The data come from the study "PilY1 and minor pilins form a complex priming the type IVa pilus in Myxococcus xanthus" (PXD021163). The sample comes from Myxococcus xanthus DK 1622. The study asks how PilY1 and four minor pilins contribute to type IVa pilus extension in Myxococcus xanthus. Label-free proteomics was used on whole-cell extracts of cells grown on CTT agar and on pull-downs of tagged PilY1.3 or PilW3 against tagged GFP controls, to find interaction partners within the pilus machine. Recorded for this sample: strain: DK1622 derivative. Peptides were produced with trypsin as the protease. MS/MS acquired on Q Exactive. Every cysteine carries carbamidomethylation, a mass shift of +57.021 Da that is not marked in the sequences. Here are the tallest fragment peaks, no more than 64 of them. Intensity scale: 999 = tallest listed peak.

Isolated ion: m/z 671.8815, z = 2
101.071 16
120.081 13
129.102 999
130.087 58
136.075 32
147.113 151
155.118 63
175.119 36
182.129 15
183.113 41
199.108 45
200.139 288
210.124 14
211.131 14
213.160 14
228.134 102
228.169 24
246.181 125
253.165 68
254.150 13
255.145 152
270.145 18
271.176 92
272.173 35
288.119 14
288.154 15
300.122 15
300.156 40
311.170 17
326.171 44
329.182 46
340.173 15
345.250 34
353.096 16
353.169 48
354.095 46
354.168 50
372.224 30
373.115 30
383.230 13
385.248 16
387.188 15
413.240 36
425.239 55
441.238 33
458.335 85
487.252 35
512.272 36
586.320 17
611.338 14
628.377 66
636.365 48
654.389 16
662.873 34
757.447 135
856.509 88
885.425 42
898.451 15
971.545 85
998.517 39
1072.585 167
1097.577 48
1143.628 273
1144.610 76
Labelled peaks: y1 147.113, y2 246.181, y3 345.250, y4 458.335, y7 757.447, y8 856.509, y9 971.545, y10 1072.585, y11 1143.628, y12^2+ 636.365, b2 200.139, b3 271.176, b4 372.224, b5 487.252, b6 586.320, b9 885.425, b10 998.517, b11 1097.577, y1-18 129.102, y1-17 130.087, y2-18 228.169, b2-18 182.129, b2-17 183.113, b3-18 253.165, b3-17 254.150, prec-18^2+ 662.873, internal LV 213.160, internal ATD 288.119, internal SPD 300.122, internal PDL 326.171, internal ATDV 387.188, internal PDLV 425.239
Matches: {"AKATDVSPDLVVK": 0.99}
PTMs: none; Chemical formula: C59H103N15O20; Monoisotopic mass: 1341.7504 Da; Share of listed intensity explained: 73%; Bonds covered: 10 of 12; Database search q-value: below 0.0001; From protein: Outer membrane protein beta-barrel domain-containing protein (MXAN_0924, Q1DDT8); Location: 52-64; Neutral mass: 1341.748 Da